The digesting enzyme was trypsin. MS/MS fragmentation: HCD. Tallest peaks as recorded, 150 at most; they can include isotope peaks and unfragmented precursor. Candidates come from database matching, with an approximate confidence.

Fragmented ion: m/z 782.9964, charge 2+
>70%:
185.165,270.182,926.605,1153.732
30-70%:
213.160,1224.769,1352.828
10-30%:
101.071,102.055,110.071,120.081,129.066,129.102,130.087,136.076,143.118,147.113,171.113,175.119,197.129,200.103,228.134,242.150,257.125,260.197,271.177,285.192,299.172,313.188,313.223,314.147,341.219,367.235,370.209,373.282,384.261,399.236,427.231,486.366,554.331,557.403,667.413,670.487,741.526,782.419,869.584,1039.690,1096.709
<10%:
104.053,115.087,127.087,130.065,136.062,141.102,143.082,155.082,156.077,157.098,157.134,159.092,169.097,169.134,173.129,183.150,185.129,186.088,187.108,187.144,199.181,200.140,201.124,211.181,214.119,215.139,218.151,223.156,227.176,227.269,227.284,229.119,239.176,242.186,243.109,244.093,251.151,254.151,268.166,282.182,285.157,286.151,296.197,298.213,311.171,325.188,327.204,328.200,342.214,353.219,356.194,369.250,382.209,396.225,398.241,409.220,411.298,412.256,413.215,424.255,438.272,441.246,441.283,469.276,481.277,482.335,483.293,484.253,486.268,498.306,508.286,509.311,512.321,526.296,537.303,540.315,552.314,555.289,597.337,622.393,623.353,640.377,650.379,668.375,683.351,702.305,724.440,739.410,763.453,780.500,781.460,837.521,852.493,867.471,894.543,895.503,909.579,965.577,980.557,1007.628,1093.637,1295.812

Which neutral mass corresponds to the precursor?
It comes to 1563.978 Da, via (m/z − 1.00728) × 2.

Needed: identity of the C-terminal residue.
Lysine (K).

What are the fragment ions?
imm Q = 101.071, internal-AA-CO = 115.087, internal-GA = 129.066, y1-H2O+ = 129.102, y1-NH3+ = 130.087, internal-AA = 143.082, internal-LG-CO = 143.118, y1+ = 147.113, internal-AL-CO = 157.134, internal-LG = 171.113, internal-AL = 185.129, a2+ = 185.165, internal-GQ = 186.088, internal-LL-CO = 199.181, internal-QA = 200.103, b2+ = 213.160, internal-LL = 227.176, internal-GGI = 228.134, internal-LGA = 242.150, a3+ = 242.186, internal-GQA = 257.125, y2+ = 260.197, b3+ = 270.182, internal-GGIG = 285.157, internal-LAL = 298.213, internal-IGQ = 299.172, internal-QAL = 313.188, a4+ = 313.223, b4+ = 341.219, internal-GIGQ = 356.194, internal-ALAL = 369.250, internal-IGQA = 370.209, y3+ = 373.282, a5+ = 384.261, internal-LALL = 411.298, b5+ = 412.256, a6+ = 441.283, b6+ = 469.276, y4+ = 486.366, a7+ = 498.306, b7-H2O+ = 508.286, b7+ = 526.296, y5+ = 557.403, y6+ = 670.487, y7+ = 741.526, y8+ = 869.584, b11+ = 895.503, y9-NH3+ = 909.579, y9+ = 926.605, y10+ = 1039.690, y11+ = 1096.709, y12+ = 1153.732, y13+ = 1224.769, y14+ = 1295.812, y15+ = 1352.828

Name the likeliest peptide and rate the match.
1) VLGAAGGIGQALALLLK	99%